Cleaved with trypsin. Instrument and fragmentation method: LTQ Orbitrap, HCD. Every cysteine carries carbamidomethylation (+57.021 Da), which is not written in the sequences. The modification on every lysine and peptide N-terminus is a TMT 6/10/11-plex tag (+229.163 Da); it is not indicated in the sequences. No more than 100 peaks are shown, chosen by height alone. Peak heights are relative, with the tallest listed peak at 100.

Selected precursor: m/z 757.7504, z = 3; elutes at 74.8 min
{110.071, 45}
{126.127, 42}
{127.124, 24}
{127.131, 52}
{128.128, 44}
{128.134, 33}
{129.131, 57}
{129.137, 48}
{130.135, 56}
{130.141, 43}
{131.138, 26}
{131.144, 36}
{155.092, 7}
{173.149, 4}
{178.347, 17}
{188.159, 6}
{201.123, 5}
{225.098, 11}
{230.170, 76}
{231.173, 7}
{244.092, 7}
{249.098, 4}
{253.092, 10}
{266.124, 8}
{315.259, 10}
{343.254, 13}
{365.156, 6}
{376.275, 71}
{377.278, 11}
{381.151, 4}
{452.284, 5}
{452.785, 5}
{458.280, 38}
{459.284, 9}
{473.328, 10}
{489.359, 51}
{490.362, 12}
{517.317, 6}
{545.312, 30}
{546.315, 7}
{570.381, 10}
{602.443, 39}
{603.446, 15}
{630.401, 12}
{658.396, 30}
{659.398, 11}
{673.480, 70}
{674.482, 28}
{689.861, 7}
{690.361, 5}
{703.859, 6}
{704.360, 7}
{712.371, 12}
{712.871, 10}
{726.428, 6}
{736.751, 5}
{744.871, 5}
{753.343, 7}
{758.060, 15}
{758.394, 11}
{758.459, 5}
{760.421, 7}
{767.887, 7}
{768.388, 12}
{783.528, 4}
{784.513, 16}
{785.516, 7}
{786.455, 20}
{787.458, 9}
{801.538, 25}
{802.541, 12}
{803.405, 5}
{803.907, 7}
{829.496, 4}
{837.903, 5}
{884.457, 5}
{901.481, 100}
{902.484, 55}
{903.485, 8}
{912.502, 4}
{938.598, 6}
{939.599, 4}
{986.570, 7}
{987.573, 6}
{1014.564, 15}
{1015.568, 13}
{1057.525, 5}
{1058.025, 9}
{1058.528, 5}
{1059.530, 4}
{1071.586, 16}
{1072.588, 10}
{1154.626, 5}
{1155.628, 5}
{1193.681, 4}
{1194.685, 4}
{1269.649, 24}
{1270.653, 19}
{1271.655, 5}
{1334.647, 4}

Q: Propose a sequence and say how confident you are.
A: LDSLQDIGM[Oxidation]DHQALLK
Reliability: 0.99
Also possible: nothing close

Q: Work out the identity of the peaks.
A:
H immonium	110.07
reporter	126.13
reporter	127.12
reporter	127.13
reporter	128.13
reporter	128.13
reporter	129.13
reporter	129.14
reporter	130.14
reporter	130.14
reporter	131.14
reporter	131.14
internal SL	201.12
internal DH-CO	225.10
intact tag	230.17
intact tag M+1	231.17
internal QD	244.09
internal DH	253.09
internal HQ	266.12
a1	315.26
b1	343.25
y1	376.28
y1 M+1	377.28
internal DHQ	381.15
b2	458.28
b2 M+1	459.28
y2	489.36
y2 M+1	490.36
a3	517.32
b3	545.31
b3 M+1	546.32
y3	602.44
y3 M+1	603.45
a4	630.40
b4	658.40
b4 M+1	659.40
y4	673.48
y4 M+1	674.48
a5	758.46
y5-NH3	784.51
y5-NH3 M+1	785.52
b5	786.46
b5 M+1	787.46
y5	801.54
y5 M+1	802.54
b6-NH3	884.46
b6	901.48
b6 M+1	902.48
b6 M+2	903.49
y6	938.60
y6 M+1	939.60
a7	986.57
a7 M+1	987.57
b7	1014.56
b7 M+1	1015.57
b8	1071.59
b8 M+1	1072.59
b9-CH4SO	1154.63
b9-CH4SO M+1	1155.63
y9-CH4SO	1193.68
y9-CH4SO M+1	1194.69
b10-CH4SO	1269.65
b10-CH4SO M+1	1270.65
b10-CH4SO M+2	1271.66

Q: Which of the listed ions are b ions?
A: b1, b2, b3, b4, b5, b6, b7 and b8.